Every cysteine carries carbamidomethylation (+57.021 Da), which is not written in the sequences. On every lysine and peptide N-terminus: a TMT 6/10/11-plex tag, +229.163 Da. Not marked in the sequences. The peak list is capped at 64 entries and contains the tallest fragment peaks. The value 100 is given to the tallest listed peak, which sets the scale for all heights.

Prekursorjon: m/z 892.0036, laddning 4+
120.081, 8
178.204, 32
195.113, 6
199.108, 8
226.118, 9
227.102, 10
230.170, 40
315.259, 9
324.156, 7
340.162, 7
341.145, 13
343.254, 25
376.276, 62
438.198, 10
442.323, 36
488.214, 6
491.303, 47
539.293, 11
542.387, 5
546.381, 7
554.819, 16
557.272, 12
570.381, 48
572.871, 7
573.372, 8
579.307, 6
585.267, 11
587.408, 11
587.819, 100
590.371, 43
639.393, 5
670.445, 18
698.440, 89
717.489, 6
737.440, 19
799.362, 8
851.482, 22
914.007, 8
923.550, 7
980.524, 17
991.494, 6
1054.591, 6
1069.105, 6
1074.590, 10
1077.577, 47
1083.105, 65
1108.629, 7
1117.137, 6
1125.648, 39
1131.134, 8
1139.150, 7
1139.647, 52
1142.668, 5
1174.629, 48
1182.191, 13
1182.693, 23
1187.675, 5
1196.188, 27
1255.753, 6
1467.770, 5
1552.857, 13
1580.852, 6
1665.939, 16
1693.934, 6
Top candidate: LVQQPQNASTFINRPALGILPPENFVDK
Estimated probability: 99%
Lower-ranked matches: n/a
Chemical formula: C157[13C]8H264N40[15N]2O45
Precursor error: -0.5 ppm
Bond coverage: 18 of 27
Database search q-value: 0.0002
Order not shown by the fragments: P5-Q6, N7-A8, S9-R14, P15-L17
Ions assigned: {"120.081": "immonium F", "195.113": "internal PP", "199.108": "internal PE-CO", "226.118": "internal QP", "227.102": "internal PE", "230.170": "intact tag", "315.259": "a1", "324.156": "internal PPE", "340.162": "internal PQN", "341.145": "internal PEN", "343.254": "b1", "376.276": "y1", "438.198": "internal PPEN", "442.323": "b2", "488.214": "internal PENF", "491.303": "y2", "539.293": "y7++", "542.387": "a3", "570.381": "b3", "579.307": "y8-NH3++", "585.267": "internal PPENF", "587.819": "y8++", "590.371": "y3", "670.445": "a4", "698.440": "b4", "737.440": "y4", "851.482": "y5", "914.007": "b14++", "923.550": "b6", "980.524": "y6", "1054.591": "b17++", "1074.590": "b18-NH3++", "1077.577": "y7", "1083.105": "b18++", "1108.629": "b8", "1131.134": "b19-NH3++", "1139.647": "b19++", "1174.629": "y8", "1187.675": "b20-NH3++", "1196.188": "b20++"}

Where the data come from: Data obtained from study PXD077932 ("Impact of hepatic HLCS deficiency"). Taxonomy: Mus musculus. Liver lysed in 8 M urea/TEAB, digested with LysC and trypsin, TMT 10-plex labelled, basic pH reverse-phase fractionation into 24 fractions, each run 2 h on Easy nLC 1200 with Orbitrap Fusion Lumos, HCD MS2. The sample: run type: fraction series; material: liver; genotype: Hlcs floxed; time: 24 h fasted; tmt mix: eGFP-injected control and iCre-injected Hlcs liver knockout; fraction: 11. Digestion of the proteins employed trypsin. For these measurements the instrument was Orbitrap Fusion Lumos and fragmentation was done by HCD.